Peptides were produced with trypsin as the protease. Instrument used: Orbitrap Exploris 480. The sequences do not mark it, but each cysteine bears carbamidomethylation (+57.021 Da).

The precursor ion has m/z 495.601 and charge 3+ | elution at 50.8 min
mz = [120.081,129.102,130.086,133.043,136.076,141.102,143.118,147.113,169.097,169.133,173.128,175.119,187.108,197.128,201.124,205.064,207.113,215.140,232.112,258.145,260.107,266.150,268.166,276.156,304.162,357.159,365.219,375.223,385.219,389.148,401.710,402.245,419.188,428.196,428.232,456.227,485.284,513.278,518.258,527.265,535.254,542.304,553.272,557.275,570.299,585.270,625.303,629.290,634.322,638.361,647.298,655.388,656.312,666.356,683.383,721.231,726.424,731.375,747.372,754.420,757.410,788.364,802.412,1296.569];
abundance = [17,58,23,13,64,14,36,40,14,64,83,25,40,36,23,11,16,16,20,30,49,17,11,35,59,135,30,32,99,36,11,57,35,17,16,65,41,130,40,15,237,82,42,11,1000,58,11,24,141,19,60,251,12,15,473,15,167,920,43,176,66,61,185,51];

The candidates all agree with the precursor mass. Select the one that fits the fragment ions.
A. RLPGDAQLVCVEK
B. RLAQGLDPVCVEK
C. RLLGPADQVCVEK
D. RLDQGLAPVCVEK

Answer: D
Tally of matched b and y ions: 5 for A, 7 for B, 5 for C and 13 for D.

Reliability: 0.99
Annotated peaks: 129.102 = y1-18, 130.086 = y1-17, 133.043 = immonium C(cam), 141.102 = int(AP-28), 147.113 = y1, 169.097 = int(AP), 169.133 = int(PV-28), 197.128 = int(PV), 232.112 = int(VC-28), 258.145 = y2-18, 260.107 = int(VC), 268.166 = int(APV), 276.156 = y2, 357.159 = int(PVC), 375.223 = y3, 385.219 = b3, 389.148 = int(CVE), 401.710 = y7(2+), 428.196 = int(APVC), 456.227 = int(PVCV), 485.284 = a4, 513.278 = b4, 535.254 = y4, 542.304 = a5, 553.272 = b5-17, 570.299 = b5, 585.270 = int(PVCVE), 634.322 = y5, 655.388 = a6, 666.356 = b6-17, 683.383 = b6, 726.424 = a7, 731.375 = y6, 754.420 = b7, 802.412 = y7